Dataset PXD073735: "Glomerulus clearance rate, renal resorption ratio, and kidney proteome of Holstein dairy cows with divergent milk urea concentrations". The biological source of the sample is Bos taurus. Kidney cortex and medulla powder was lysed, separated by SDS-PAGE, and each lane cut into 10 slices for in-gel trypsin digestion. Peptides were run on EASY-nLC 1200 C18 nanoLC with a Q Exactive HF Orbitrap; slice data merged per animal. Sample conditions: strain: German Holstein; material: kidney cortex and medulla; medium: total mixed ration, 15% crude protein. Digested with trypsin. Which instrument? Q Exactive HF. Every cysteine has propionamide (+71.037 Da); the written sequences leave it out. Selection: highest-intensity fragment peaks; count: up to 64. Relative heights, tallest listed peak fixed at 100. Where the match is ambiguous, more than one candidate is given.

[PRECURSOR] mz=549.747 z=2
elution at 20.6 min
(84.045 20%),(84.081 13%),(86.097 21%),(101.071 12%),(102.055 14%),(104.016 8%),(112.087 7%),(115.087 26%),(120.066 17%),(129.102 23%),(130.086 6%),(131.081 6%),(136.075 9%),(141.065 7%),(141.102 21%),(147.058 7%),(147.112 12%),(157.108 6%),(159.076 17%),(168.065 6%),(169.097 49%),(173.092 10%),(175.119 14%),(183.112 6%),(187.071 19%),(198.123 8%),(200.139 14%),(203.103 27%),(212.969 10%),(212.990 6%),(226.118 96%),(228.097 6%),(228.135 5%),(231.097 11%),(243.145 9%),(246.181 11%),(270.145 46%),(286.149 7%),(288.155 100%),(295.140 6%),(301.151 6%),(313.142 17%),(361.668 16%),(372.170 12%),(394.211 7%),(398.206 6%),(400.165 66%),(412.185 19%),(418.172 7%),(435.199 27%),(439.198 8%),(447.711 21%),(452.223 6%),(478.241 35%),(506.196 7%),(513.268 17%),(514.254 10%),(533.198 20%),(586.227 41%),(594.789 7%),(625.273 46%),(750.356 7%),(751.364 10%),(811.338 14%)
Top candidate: ADPQCPQPAT (near certain)
Mods: only the fixed ones
Chemical formula: C45H71N13O17S
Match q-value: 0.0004
Precursor neutral mass: 1097.479 Da
Cleavage: one end was not made by the enzyme
Order not fixed by the main ion series: A1-D2, P3-Q4, P6-Q7, P8-A9
Annotated peaks: 120.066 y1, 288.155 y3, 513.268 y5, 187.071 b2, 412.185 b4, 586.227 b5, 811.338 b7, 102.055 y1-H2O, 173.092 y2-H2O, 270.145 y3-H2O, 398.206 y4-H2O, 159.076 a2, 394.211 PQPA internal, 400.165 PQC internal, 625.273 PQCPQ internal, 84.045 Q-NH3 immonium, 101.071 Q immonium